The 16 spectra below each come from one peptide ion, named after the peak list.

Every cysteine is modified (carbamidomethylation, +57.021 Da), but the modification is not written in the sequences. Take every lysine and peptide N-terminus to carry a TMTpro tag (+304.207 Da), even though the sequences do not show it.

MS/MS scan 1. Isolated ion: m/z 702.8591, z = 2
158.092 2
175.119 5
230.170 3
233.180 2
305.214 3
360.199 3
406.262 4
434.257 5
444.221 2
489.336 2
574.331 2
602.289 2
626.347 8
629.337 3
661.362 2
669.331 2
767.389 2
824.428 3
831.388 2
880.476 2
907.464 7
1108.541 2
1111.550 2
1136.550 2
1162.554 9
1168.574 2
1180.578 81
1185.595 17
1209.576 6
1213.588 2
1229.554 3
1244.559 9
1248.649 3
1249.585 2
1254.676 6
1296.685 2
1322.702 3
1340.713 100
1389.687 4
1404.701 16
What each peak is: 158.092 y1-NH3, 175.119 y1, 305.214 tag ion, 360.199 y3, 406.262 a1, 434.257 b1, 444.221 y4-NH3, 574.331 y5, 661.362 y6, 767.389 b4-CH4SO, 824.428 y7, 831.388 b4, 880.476 b5-CH4SO, 907.464 y8-CH4SO, 1404.701 precursor
Interpretation: EM(ox)YSLTQGR
Probability correct: 90%
Competing matches: none found
Mods: oxidation on M2
Error: -0.2 ppm
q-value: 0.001
From protein: Dihydroorotate dehydrogenase (quinone), mitochondrial (DHODH, A0A9F2QZP7)
Precursor neutral mass: 1403.704 Da

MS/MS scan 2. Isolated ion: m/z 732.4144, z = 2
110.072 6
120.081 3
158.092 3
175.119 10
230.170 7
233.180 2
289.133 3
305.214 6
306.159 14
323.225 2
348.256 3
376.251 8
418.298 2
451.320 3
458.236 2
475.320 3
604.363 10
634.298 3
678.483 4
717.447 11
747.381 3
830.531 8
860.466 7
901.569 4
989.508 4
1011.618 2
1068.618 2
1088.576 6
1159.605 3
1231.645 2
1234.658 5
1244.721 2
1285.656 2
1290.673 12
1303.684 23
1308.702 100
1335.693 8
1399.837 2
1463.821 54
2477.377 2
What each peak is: 158.092 y1-NH3, 175.119 y1, 289.133 y2-NH3, 305.214 tag ion, 306.159 y2, 348.256 a1, 376.251 b1, 475.320 b2, 604.363 b3, 634.298 y5, 717.447 b4, 747.381 y6, 830.531 b5, 860.466 y7, 901.569 b6, 989.508 y8, 1011.618 b7-H2O, 1088.576 y9, 1463.821 precursor
Interpretation: AVEILAQEMR
Probability correct: 99%
Competing matches: none found
Mods: only the fixed ones
Error: +0.3 ppm
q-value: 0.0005
From protein: Sterol carrier protein 2 (SCP2, A0A9F2WCJ2)
Precursor neutral mass: 1462.814 Da

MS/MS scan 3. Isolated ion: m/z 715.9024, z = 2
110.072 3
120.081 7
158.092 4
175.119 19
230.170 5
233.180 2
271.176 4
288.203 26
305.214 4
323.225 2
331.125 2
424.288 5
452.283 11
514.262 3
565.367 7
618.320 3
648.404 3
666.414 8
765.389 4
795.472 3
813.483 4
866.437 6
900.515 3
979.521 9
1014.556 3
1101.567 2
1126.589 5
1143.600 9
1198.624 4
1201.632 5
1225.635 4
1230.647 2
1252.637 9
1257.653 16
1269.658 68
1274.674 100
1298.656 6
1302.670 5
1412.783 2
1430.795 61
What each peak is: 120.081 Imm-F, 158.092 y1-NH3, 175.119 y1, 271.176 y2-NH3, 288.203 y2, 305.214 tag ion, 331.125 internal-SNE, 424.288 a1, 452.283 b1, 514.262 y4-NH3, 565.367 b2, 618.320 y5, 648.404 b3-H2O, 666.414 b3, 765.389 y6, 795.472 b4-H2O, 813.483 b4, 866.437 y7, 900.515 b5, 979.521 y8, 1014.556 b6, 1143.600 b7, 1430.795 precursor
Interpretation: FLTFSNEIR
Probability correct: 99%
Competing matches: none found
Mods: only the fixed ones
Error: +0.9 ppm
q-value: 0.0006
From protein: Apolipoprotein B-100 (APOB, A0A9F3QUS3)
Precursor neutral mass: 1429.790 Da

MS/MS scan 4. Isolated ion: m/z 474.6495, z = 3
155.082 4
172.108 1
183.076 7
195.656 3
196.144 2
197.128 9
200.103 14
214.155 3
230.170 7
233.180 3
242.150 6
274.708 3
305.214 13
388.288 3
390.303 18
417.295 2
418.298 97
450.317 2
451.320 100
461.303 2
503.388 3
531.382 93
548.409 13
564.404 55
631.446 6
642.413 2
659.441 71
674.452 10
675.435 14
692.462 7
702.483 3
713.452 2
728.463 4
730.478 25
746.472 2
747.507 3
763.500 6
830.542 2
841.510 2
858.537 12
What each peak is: 172.108 internal-QA-CO, 200.103 internal-QA, 214.155 internal-LQ-CO, 242.150 internal-LQ, 305.214 tag ion, 390.303 a1, 418.298 b1, 451.320 y1, 503.388 a2, 531.382 b2, 564.404 y2, 631.446 a3, 642.413 b3-NH3, 659.441 b3, 674.452 y3-H2O, 675.435 y3-NH3, 692.462 y3, 702.483 a4, 713.452 b4-NH3, 730.478 b4, 746.472 y4-NH3, 763.500 y4, 830.542 a5, 841.510 b5-NH3, 858.537 b5
Interpretation: ILQAQIK
Probability correct: 99%
Competing matches: none found
Mods: only the fixed ones
Error: +0.3 ppm
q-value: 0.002
From protein: Myosin heavy chain, cardiac muscle isoform isoform X3 (LOC103050634, A0A9F2QWV4)
Precursor neutral mass: 1420.927 Da

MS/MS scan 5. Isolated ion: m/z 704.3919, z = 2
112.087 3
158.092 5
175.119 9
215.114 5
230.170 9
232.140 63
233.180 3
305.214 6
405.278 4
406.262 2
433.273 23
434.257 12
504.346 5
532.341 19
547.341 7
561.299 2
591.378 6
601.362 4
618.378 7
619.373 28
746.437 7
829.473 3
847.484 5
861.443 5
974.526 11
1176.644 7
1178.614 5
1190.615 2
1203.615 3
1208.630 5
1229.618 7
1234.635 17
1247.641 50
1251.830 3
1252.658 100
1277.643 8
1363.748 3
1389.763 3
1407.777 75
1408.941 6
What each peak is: 112.087 Imm-R-NH3, 158.092 y1-NH3, 175.119 y1, 215.114 y2-NH3, 232.140 y2, 305.214 tag ion, 406.262 a1, 434.257 b1, 547.341 b2, 561.299 y5, 618.378 b3, 746.437 b4, 829.473 b5-H2O, 847.484 b5, 861.443 y8, 974.526 y9, 1176.644 b8, 1407.777 precursor
Interpretation: ELAQTLTDGR
Probability correct: 99%
Competing matches: none found
Mods: only the fixed ones
Error: +0.2 ppm
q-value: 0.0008
From protein: Dystrophin-like (LOC103062955, A0A9F5MVI1)
Precursor neutral mass: 1406.769 Da

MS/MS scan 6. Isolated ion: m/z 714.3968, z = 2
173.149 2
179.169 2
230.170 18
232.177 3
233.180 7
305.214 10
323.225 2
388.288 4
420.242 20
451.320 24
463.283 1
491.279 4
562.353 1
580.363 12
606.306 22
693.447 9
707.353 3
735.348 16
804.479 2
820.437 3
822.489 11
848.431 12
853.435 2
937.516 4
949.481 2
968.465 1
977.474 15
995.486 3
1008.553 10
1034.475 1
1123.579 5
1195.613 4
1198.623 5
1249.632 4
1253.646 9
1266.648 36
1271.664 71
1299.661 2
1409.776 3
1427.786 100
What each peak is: 305.214 tag ion, 420.242 b1, 451.320 y1, 463.283 a2, 491.279 b2, 562.353 y2-H2O, 580.363 y2, 606.306 b3, 693.447 y3, 707.353 a4, 735.348 b4, 804.479 y4-H2O, 820.437 a5, 822.489 y4, 848.431 b5, 937.516 y5, 949.481 a6, 977.474 b6, 1008.553 y6, 1427.786 precursor
Interpretation: DADELEK
Probability correct: 99%
Competing matches: none found
Mods: only the fixed ones
Error: -0.7 ppm
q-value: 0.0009
From protein: Spectrin alpha chain, non-erythrocytic 1 (SPTAN1, A0A9F2WB58)
Precursor neutral mass: 1426.779 Da

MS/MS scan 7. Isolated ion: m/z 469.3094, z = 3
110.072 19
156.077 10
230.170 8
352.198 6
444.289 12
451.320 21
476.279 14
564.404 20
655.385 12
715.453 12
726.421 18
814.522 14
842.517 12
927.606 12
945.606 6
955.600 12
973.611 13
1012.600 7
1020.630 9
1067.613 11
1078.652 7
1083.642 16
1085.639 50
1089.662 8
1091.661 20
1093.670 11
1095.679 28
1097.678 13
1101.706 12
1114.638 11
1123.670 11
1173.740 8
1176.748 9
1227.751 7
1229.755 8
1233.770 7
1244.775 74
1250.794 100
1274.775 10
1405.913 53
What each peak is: 451.320 y1, 564.404 y2, 655.385 b3-NH3, 726.421 b4-NH3, 814.522 a5, 842.517 b5, 927.606 a6, 945.606 y6, 955.600 b6, 1405.913 precursor
Interpretation: RPNAVLK
Probability correct: 90%
Competing matches: none found
Mods: only the fixed ones
Error: +0.1 ppm
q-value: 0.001
From protein: non-specific serine/threonine protein kinase (MAPKAPK2, A0A9F2WEH1)
Precursor neutral mass: 1404.906 Da

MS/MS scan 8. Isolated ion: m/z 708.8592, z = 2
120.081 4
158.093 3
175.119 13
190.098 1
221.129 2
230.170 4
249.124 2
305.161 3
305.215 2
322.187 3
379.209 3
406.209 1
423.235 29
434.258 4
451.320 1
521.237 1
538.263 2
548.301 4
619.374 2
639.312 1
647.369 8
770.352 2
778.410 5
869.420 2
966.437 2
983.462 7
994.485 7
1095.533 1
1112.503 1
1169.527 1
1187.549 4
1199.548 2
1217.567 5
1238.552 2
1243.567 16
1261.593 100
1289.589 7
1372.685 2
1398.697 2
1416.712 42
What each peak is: 120.081 Imm-F, 158.093 y1-NH3, 175.119 y1, 305.161 y2-NH3, 305.215 tag ion, 322.187 y2, 406.209 y3-NH3, 423.235 y3, 434.258 b1, 521.237 y4-NH3, 538.263 y4, 548.301 b2, 619.374 a3, 639.312 y5, 647.369 b3, 770.352 y6, 778.410 b4, 869.420 y7, 966.437 y8-NH3, 983.462 y8, 994.485 b6, 1095.533 b7, 1416.712 precursor
Interpretation: ENVMTDTFR
Probability correct: 99%
Competing matches: none found
Mods: only the fixed ones
Error: -0.1 ppm
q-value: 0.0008
From protein: Methylcrotonoyl-CoA carboxylase subunit alpha, mitochondrial (MCCC1, A0A9F2KUX8)
Precursor neutral mass: 1415.704 Da

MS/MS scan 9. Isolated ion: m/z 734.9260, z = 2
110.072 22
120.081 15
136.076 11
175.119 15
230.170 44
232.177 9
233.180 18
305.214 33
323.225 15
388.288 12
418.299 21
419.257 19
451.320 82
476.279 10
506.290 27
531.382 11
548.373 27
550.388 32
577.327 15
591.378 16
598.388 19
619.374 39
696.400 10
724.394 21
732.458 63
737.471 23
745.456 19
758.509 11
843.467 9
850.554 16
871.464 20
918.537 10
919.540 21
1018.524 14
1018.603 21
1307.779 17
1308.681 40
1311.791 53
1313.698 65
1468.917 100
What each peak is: 120.081 Imm-F, 305.214 tag ion, 451.320 y1, 476.279 b2, 577.327 b3, 598.388 y2, 696.400 a4, 724.394 b4, 745.456 y3, 843.467 a5, 871.464 b5, 1018.524 b6
Interpretation: GNTFFFK
Probability correct: 98%
Competing matches: none found
Mods: only the fixed ones
Error: +0.2 ppm
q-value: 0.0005
From protein: Aminopeptidase B (RNPEP, A0A9F2QC18)
Precursor neutral mass: 1467.837 Da

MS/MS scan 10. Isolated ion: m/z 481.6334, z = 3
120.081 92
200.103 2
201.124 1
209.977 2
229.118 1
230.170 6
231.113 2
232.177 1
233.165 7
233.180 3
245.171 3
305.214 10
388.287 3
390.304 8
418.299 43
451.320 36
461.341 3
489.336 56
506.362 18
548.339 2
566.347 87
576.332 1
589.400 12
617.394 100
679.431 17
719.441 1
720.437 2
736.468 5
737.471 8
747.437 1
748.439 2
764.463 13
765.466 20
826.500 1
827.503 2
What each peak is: 120.081 Imm-F, 200.103 internal-AQ, 201.124 internal-ID-CO, 229.118 internal-ID, 305.214 tag ion, 390.304 a1, 418.299 b1, 451.320 y1, 461.341 a2, 489.336 b2, 548.339 y2-H2O, 566.347 y2, 589.400 a3, 617.394 b3, 679.431 y3, 736.468 a4, 747.437 b4-NH3, 764.463 b4, 826.500 y4
Interpretation: LAQFIDK
Probability correct: 99%
Competing matches: none found
Mods: only the fixed ones
Error: -0.4 ppm
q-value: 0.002
From protein: 4a-hydroxytetrahydrobiopterin dehydratase (PCBD2, A0A9F5J3U5)
Precursor neutral mass: 1441.878 Da

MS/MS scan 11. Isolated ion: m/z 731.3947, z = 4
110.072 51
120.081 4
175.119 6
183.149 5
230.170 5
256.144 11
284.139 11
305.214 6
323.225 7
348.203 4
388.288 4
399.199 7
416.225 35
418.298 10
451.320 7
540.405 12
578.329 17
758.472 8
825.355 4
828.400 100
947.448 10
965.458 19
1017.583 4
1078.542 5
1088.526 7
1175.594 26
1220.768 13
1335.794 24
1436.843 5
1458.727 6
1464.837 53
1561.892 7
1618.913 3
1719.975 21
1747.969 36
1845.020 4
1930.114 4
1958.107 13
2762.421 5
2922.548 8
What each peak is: 110.072 Imm-H, 175.119 y1, 256.144 internal-PW-CO, 284.139 internal-PW, 305.214 tag ion, 348.203 internal-PLH, 399.199 y4-NH3, 416.225 y4, 418.298 b1, 578.329 b2, 758.472 internal-PLKD, 828.400 y7, 947.448 y8-H2O, 965.458 y8, 1078.542 y9, 1175.594 y10, 1220.768 b5, 1335.794 b6, 1436.843 a7, 1458.727 y12, 1464.837 b7, 1561.892 b8, 1719.975 a9, 1747.969 b9, 1845.020 b10, 1930.114 a11, 1958.107 b11, 2922.548 precursor
Interpretation: LCPLKDEPWPLHPWEPGSR
Probability correct: 99%
Competing matches: none found
Mods: only the fixed ones
Error: -0.4 ppm
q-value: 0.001
From protein: Large ribosomal subunit protein uL3m (MRPL3, A0A9F2W9Q0)
Precursor neutral mass: 2921.550 Da

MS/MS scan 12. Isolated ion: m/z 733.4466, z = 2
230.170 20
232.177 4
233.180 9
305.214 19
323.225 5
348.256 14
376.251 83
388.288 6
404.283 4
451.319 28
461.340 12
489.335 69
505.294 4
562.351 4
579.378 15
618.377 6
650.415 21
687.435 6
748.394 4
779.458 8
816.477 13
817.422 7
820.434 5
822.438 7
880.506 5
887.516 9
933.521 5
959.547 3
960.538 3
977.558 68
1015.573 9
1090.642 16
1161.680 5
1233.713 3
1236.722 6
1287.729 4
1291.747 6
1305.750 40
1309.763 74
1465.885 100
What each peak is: 305.214 tag ion, 348.256 a1, 376.251 b1, 451.319 y1, 461.340 a2, 489.335 b2, 562.351 y2-NH3, 579.378 y2, 650.415 y3, 687.435 b4, 779.458 y4, 816.477 b5, 880.506 y5, 887.516 b6, 959.547 y6-H2O, 960.538 y6-NH3, 977.558 y6, 1015.573 b7, 1090.642 y7, 1465.885 precursor
Interpretation: ALPTEAQK
Probability correct: 99%
Competing matches: none found
Mods: only the fixed ones
Error: -0.7 ppm
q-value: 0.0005
From protein: Myosin-binding protein C, cardiac-type-like (LOC103067958, A0A9F2R9T7)
Precursor neutral mass: 1464.879 Da

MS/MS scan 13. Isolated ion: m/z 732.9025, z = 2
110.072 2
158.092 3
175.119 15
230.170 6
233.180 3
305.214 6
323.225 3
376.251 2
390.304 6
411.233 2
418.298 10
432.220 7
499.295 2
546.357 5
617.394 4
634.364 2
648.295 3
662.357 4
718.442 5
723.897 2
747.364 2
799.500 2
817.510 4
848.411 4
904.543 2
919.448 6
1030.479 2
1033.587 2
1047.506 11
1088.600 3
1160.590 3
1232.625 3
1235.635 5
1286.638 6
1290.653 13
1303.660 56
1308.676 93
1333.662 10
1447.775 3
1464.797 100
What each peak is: 158.092 y1-NH3, 175.119 y1, 305.214 tag ion, 390.304 a1, 418.298 b1, 432.220 y3, 546.357 b2, 617.394 b3, 648.295 y5, 718.442 b4, 723.897 precursor-H2O^2, 747.364 y6, 799.500 b5-H2O, 817.510 b5, 848.411 y7, 904.543 b6, 919.448 y8, 1030.479 y9-NH3, 1033.587 b7, 1047.506 y9, 1464.797 precursor
Interpretation: LQATVSEQER
Probability correct: 99%
Competing matches: none found
Mods: only the fixed ones
Error: -0.0 ppm
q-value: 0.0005
From protein: Coronin (CORO1A, A0A9F5MX17)
Precursor neutral mass: 1463.790 Da

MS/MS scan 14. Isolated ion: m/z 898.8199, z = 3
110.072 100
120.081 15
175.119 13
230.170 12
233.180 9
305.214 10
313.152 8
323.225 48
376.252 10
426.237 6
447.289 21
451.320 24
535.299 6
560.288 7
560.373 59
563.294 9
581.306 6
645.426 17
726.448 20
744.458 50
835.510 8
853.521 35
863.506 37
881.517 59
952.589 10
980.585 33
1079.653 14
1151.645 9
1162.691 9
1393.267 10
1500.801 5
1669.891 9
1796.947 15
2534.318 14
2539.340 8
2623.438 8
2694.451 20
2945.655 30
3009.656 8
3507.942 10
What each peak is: 110.072 Imm-H, 305.214 tag ion, 376.252 b1, 447.289 b2, 451.320 y1, 560.373 b3, 1669.891 b12, 2694.451 precursor
Interpretation: AALTMHQARRDNMADVSAK
Probability correct: 90%
Competing matches: none found
Mods: only the fixed ones
Error: +1.0 ppm
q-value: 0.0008
From protein: RUS1 family protein C16orf58 homolog isoform X1 (CUNH16orf58, A0A9F2R2L9)
Precursor neutral mass: 2693.438 Da

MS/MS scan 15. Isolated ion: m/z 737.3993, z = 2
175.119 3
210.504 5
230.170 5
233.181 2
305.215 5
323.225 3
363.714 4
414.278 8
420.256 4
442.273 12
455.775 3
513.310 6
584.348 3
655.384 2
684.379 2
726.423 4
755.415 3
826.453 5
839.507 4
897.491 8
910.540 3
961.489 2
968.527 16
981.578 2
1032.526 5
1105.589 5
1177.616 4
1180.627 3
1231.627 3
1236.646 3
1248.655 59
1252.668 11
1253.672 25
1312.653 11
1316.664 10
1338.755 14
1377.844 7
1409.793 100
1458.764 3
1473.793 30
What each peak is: 175.119 y1, 305.215 tag ion, 414.278 a1, 420.256 b6^2, 442.273 b1, 455.775 b7^2, 513.310 b2, 584.348 b3, 655.384 b4, 684.379 y7-CH4SO, 726.423 b5, 755.415 y8-CH4SO, 826.453 y9-CH4SO, 839.507 b6, 897.491 y10-CH4SO, 910.540 b7, 961.489 y10, 968.527 y11-CH4SO, 981.578 b8, 1032.526 y11, 1473.793 precursor
Interpretation: HAAAALAAM(ox)NGR
Probability correct: 90%
Competing matches: none found
Mods: oxidation on M9
Error: -0.2 ppm
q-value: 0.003
From protein: Cytotoxic granule associated RNA binding protein TIA1 (TIA1, A0A9F5MUM0)
Precursor neutral mass: 1472.784 Da

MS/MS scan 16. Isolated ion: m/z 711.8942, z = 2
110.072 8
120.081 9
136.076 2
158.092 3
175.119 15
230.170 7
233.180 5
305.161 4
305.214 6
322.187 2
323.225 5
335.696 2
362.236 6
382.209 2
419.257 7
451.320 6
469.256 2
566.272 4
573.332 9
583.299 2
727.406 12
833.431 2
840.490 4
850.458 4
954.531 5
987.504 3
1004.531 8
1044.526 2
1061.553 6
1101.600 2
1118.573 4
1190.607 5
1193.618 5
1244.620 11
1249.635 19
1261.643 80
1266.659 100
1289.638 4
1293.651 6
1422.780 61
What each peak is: 120.081 Imm-F, 158.092 y1-NH3, 175.119 y1, 305.161 y2-NH3, 305.214 tag ion, 322.187 y2, 362.236 b1, 382.209 internal-PGLN, 419.257 b2, 469.256 y3, 566.272 y4-NH3, 573.332 b4, 583.299 y4, 727.406 b6, 833.431 y7-NH3, 840.490 b7, 850.458 y7, 954.531 b8, 987.504 y9-NH3, 1004.531 y9, 1044.526 y10-NH3, 1061.553 y10, 1101.600 b9, 1422.780 precursor
Interpretation: GGPGPGLNFFR
Probability correct: 99%
Competing matches: none found
Mods: only the fixed ones
Error: -0.1 ppm
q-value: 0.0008
From protein: Diacylglycerol kinase (DGKA, A0A9F5IQQ7)
Precursor neutral mass: 1421.774 Da

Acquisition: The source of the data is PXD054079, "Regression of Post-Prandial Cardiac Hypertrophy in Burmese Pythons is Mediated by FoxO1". The sample was prepared from Python bivittatus. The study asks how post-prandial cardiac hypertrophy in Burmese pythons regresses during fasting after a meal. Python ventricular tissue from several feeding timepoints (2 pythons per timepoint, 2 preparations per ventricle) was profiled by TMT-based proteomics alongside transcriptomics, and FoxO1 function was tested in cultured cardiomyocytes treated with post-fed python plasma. Digestion protease: trypsin. Instrument for these spectra: Q Exactive HF-X. The peak lists were processed by MaxQuant, which moves fragments of known charge to their 1+ m/z.